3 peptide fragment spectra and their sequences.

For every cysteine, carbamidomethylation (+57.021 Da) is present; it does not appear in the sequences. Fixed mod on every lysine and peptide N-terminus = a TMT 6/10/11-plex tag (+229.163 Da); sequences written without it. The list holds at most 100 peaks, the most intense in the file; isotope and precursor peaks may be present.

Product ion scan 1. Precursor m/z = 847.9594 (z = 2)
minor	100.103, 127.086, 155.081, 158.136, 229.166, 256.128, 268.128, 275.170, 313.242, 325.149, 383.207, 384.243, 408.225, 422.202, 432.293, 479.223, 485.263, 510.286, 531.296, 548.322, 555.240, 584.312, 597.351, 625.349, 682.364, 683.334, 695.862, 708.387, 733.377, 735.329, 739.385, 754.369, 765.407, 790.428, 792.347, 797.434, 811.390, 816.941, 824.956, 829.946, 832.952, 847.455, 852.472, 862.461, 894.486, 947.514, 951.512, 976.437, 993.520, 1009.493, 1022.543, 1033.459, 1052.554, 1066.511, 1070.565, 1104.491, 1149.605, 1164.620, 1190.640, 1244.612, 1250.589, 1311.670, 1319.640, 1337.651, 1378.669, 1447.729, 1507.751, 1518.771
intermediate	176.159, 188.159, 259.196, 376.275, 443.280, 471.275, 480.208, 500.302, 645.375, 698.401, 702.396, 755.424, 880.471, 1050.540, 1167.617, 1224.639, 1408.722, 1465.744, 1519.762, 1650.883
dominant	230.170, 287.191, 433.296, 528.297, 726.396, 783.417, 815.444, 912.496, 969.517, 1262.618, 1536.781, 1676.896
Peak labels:
- 376.275: y1 +K
- 433.296: y2 +G
- 548.322: y3 +D
- 645.375: y4 +P
- 702.396: y5 +G
- 815.444: y6 +P(ox)
- 912.496: y7 +P
- 969.517: y8 +G
- 485.263: y8++
- 1070.565: y9 +T
- 1167.617: y10 +P
- 584.312: y10++
- 1224.639: y11 +G
- 1311.670: y12 +S
- 1408.722: y13 +P
- 287.191: b1 +G
- 384.243: b2 +P
- 471.275: b3 +S
- 528.297: b4 +G
- 625.349: b5 +P
- 726.396: b6 +T
- 783.417: b7 +G
- 880.471: b8 +P
- 993.520: b9 +P(ox)
- 1050.540: b10 +G
- 1262.618: b12 +PD
- 1319.640: b13 +G
- 531.296: y3-NH3
- 797.434: y6-H2O
- 894.486: y7-H2O
- 951.512: y8-H2O
- 1052.554: y9-H2O
- 1149.605: y10-H2O
- 695.862: y13-H2O++
- 510.286: b4-H2O
- 708.387: b6-H2O
- 765.407: b7-H2O
- 862.461: b8-H2O
- 1244.612: b12-H2O
- 259.196: a1
- 443.280: a3
- 500.302: a4
- 597.351: a5
- 698.401: a6
- 755.424: a7
- 852.472: a8
- 1022.543: a10
- 127.086: internal GP-CO
- 155.081: internal GP
- 256.128: internal GPT
- 268.128: internal GPP(ox)
- 325.149: internal GPP(ox)G
- 480.208: internal PP(ox)GPD
- 230.170: whole tag
Sequences that fit:
#1 GPSGPTGPP(ox)GPDGK [highly likely, 90%]
Mass error: +0.1 ppm
Share of listed intensity explained: 79%
Protein match: Fibrillar collagen NC1 domain-containing protein (NEMVEDRAFT_v1g205652, A7S288)

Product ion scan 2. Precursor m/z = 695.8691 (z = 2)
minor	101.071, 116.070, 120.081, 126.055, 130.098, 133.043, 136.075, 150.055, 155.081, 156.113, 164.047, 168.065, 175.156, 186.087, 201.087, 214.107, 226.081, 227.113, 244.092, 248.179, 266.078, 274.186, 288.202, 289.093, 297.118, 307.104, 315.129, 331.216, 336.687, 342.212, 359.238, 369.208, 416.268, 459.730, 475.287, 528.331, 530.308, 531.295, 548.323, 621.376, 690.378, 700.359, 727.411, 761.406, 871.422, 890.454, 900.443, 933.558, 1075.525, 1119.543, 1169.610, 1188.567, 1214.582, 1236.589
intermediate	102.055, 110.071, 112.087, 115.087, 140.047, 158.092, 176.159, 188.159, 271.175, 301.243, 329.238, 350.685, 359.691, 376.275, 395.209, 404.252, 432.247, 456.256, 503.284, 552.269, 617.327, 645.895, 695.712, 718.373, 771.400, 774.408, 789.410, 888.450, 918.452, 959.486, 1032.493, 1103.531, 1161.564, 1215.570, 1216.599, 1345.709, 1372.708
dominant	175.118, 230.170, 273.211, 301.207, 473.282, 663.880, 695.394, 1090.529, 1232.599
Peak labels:
- 175.118: y1 +R
- 288.202: y2 +L
- 359.238: y3 +A
- 473.282: y4 +N
- 774.408: y7 +TAQ(deam)
- 888.450: y8 +N
- 959.486: y9 +A
- 1090.529: y10 +M
- 301.207: b1 +A
- 432.247: b2 +M
- 503.284: b3 +A
- 617.327: b4 +N
- 718.373: b5 +T
- 789.410: b6 +A
- 918.452: b7 +Q(deam)
- 1032.493: b8 +N
- 1103.531: b9 +A
- 158.092: y1-NH3
- 271.175: y2-NH3
- 342.212: y3-NH3
- 456.256: y4-NH3
- 871.422: y8-NH3
- 700.359: b5-H2O
- 771.400: b6-H2O
- 900.443: b7-H2O
- 273.211: a1
- 404.252: a2
- 475.287: a3
- 690.378: a5
- 890.454: a7
- 186.087: internal AN
- 201.087: internal AQ(deam)
- 244.092: internal Q(deam)N
- 315.129: internal AQ(deam)N
- 112.087: Imm-R-NH3
- 230.170: whole tag
Sequences that fit:
#1 AMANTAQ(deam)NALR [almost certain, 99%]
Mass error: -0.1 ppm
Share of listed intensity explained: 55%

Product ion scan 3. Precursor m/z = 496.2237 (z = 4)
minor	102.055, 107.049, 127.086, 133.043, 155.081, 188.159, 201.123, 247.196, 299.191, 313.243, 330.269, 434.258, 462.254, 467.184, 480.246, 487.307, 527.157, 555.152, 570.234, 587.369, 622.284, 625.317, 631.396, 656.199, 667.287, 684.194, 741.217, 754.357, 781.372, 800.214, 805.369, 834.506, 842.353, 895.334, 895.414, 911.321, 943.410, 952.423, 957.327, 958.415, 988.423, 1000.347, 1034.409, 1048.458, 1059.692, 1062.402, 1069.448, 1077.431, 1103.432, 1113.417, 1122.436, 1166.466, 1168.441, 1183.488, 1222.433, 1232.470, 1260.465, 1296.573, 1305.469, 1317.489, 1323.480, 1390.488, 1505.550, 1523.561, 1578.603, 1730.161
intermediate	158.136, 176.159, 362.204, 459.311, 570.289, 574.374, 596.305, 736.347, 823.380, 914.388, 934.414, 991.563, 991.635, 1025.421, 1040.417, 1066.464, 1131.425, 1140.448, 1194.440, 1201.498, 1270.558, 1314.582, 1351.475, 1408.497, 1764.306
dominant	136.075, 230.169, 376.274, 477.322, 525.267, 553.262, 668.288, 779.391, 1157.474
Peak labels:
- 376.274: y1 +K
- 477.322: y2 +T
- 574.374: y3 +P
- 631.396: y4 +G
- 958.415: y6 +CE(ca)
- 1201.498: y8 +NE
- 1314.582: y9 +I
- 553.262: b2 +CY
- 668.288: b3 +D
- 781.372: b4 +I
- 895.414: b5 +N
- 1351.475: b8 +ECE(ca)
- 1408.497: b9 +G
- 1505.550: b10 +P
- 459.311: y2-H2O
- 1069.448: y7-H2O
- 1183.488: y8-H2O
- 1296.573: y9-H2O
- 1166.466: b7-H2O
- 1390.488: b9-H2O
- 362.204: a1
- 525.267: a2
- 1323.480: a8
- 127.086: internal GP-CO
- 155.081: internal GP
- 102.055: Imm-E
- 133.043: Imm-C(cam)
- 136.075: Imm-Y
- 230.169: whole tag
Sequences that fit:
#1 CYDINECEGPTK, carrying a calcium ion in place of two protons (+37.947 Da) at an undetermined site [highly likely, 90%]
Protein match: Uncharacterized protein (NEMVEDRAFT_v1g212, A7SBZ1)

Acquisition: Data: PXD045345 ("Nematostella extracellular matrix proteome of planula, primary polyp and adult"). The sample material stems from Nematostella vectensis. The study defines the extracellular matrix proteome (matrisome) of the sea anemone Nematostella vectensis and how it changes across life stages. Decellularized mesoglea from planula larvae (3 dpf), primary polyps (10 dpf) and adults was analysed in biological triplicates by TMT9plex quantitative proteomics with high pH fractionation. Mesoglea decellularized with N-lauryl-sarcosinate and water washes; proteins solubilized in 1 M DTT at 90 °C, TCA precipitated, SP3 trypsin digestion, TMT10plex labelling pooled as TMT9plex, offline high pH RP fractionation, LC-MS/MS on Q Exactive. Protease for the digest: trypsin. Instrument for these spectra: Q Exactive.